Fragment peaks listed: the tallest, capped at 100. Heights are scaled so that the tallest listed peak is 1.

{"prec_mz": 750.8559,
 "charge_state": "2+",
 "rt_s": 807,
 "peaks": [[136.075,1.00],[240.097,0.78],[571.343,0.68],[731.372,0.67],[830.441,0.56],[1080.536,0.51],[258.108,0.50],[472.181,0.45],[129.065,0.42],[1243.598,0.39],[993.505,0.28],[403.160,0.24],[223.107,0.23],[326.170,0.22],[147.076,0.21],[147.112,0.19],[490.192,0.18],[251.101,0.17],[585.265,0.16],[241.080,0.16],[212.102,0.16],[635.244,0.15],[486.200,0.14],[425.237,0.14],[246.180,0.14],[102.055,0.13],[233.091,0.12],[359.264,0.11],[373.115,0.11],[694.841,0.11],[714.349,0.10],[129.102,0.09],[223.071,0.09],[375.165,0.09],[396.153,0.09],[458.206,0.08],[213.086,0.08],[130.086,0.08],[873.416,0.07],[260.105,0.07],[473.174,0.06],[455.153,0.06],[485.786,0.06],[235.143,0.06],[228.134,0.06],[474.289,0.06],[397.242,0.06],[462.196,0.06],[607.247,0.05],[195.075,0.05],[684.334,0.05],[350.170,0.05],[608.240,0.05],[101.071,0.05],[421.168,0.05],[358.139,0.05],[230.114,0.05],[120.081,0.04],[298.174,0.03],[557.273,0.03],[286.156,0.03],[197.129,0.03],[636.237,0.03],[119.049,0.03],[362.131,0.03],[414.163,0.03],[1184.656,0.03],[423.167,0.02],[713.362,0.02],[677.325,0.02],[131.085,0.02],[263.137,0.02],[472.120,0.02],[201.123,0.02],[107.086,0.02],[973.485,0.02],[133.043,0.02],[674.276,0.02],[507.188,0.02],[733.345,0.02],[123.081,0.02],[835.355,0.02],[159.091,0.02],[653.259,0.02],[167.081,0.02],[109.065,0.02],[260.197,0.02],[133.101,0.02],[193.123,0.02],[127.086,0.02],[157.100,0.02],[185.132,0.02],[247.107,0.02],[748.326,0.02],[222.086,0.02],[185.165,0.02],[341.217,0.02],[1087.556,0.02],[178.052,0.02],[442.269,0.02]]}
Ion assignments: y1 +K = 147.112; y2 +V = 246.180; y3 +I = 359.264; y4 +D = 474.289; y5 +P = 571.343; y6 +C(cam) = 731.372; y7 +V = 830.441; y8 +Y = 993.505; y9 +S = 1080.536; y10 +Y = 1243.598; b2 +EQ = 258.108; b3 +Y = 421.168; y1-H2O = 129.102; y1-NH3 = 130.086; y6-H2O = 713.362; y6-NH3 = 714.349; y11-H2O++ = 677.325; b2-H2O = 240.097; b2-NH3 = 241.080; b3-H2O = 403.160; b4-H2O = 490.192; b5-H2O = 653.259; a1 = 102.055; a2 = 230.114; internal-PD = 213.086; internal-YS-CO = 223.107; internal-YS-H2O = 233.091; internal-YV-CO = 235.143; internal-YS = 251.101; internal-VC(cam) = 260.105; internal-YV = 263.137; internal-PDI = 326.170; internal-SYV = 350.170; internal-C(cam)PD = 373.115; internal-YSY-H2O = 396.153; internal-YSY = 414.163; internal-YVC(cam) = 423.167; internal-PDIV = 425.237; internal-VC(cam)PD = 472.181; internal-C(cam)PDI = 486.200; Imm-Q = 101.071; Imm-C(cam) = 133.043; Imm-Y = 136.075
Leading candidate: EQYSYVC(cam)PDIVK
Conf.: 99%
Theoretical neutral mass: 1499.6966 Da
Precursor mass error: +0.4 ppm
Share of listed intensity explained: 75%
Bond coverage: 10 of 11
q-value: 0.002
From protein: Actin-related protein 3 (arpC, P42528)
Position in protein: 229-240
Taxon: Dictyostelium discoideum
Measured neutral mass: 1499.697 Da
Residues the ladder does not order: E1-Q2

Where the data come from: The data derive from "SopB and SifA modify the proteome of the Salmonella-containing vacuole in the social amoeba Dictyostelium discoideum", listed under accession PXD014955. The study's record names Dictyostelium discoideum and Salmonella enterica subsp. enterica serovar Typhimurium str. 14028S. The sample: fraction: gel slice 7. Protease used: trypsin. Peptides were fragmented with HCD and the spectra were recorded on Q Exactive.